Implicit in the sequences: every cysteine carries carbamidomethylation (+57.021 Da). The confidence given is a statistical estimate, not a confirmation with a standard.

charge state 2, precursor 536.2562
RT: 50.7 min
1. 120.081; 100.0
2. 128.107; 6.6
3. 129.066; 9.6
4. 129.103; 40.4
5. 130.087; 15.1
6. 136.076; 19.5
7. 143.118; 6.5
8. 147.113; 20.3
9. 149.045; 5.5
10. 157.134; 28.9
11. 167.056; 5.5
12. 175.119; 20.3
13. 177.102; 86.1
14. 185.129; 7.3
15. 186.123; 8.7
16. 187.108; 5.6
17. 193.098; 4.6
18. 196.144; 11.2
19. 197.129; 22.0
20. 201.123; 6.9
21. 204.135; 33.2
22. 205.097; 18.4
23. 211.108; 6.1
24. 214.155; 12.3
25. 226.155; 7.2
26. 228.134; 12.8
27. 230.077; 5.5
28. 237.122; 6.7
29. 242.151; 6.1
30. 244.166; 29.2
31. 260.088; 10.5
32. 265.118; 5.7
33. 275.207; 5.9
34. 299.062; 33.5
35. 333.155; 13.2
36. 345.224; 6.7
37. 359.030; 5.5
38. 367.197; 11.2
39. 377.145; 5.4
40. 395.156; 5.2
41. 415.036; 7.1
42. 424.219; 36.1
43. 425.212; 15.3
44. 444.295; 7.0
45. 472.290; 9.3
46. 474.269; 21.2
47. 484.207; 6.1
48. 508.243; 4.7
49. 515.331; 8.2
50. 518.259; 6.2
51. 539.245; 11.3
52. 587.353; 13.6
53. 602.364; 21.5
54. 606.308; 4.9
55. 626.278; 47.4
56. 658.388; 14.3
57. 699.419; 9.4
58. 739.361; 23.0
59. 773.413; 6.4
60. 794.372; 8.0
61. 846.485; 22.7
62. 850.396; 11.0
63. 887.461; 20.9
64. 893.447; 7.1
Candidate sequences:
1. GFQISN[+0.9840]GYGK [confident, 99%]
Calculated mass: 1070.5033 Da
Precursor error: -5.1 ppm
Matched intensity: 54%
Backbone bonds with an ion: 8 of 9
Measured neutral mass: 1070.498 Da
Fragment annotation: 120.081 immonium F | 129.103 y1-H2O+ | 130.087 y1-NH3+ | 136.076 immonium Y | 147.113 y1+ | 177.102 a2+ | 186.123 y2-H2O+ | 187.108 y2-NH3+ | 201.123 int. IS | 204.135 y2+ | 205.097 b2+ | 214.155 int. QI-CO | 242.151 int. QI | 260.088 int. SN[+0.9840]G | 333.155 b3+ | 367.197 y3+ | 424.219 y4+ | 425.212 y8-H2O++ | 539.245 y5+ | 626.278 y6+ | 739.361 y7+ | 850.396 y8-NH3+

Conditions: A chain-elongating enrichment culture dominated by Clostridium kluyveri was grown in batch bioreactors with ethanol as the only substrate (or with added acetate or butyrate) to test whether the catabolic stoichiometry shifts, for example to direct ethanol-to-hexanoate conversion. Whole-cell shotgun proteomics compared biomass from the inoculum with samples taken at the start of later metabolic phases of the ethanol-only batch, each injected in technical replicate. Sample conditions: organism: Clostridium kluyveri-dominated enrichment culture; material: cell pellet; medium: mineral medium. Peptides were produced with trypsin as the protease. Acquisition details: instrument Q Exactive, fragmentation HCD.